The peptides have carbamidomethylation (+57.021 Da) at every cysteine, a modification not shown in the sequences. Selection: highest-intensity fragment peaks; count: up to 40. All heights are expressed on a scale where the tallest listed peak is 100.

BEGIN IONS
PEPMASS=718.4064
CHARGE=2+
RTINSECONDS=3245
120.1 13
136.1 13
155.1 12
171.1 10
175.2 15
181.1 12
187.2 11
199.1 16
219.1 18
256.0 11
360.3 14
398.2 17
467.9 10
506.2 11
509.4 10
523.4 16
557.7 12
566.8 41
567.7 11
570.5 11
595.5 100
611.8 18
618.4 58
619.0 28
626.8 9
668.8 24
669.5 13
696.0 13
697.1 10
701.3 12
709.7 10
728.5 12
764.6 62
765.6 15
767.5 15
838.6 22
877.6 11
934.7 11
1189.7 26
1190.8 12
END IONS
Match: VFGPTGIGALYGKR, 99%
Mods: none; Monoisotopic mass: 1434.7983 Da; Order taken from the database: V1-F2, P4-T5, G8-L10, G12-K13
Peak identities:
mz,ion
120.1,imm(F)
136.1,imm(Y)
175.2,y1
219.1,a2
360.3,y3
467.9,y9++
509.4,y10-H2O++
523.4,y4
566.8,y11++
595.5,y12++
618.4,y5-H2O
709.7,precursor-H2O++
764.6,y7
765.6,y7 M+1
877.6,y8
934.7,y9
1189.7,y12
1190.8,y12 M+1

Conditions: The sample is from Methylorubrum extorquens PA1. Experimental condition: strain: PA1; material: bacterial cells. Digested with trypsin. MS instrument: Orbitrap Fusion | fragmentation: HCD. Fragment m/z values are accurate only to about 0.5.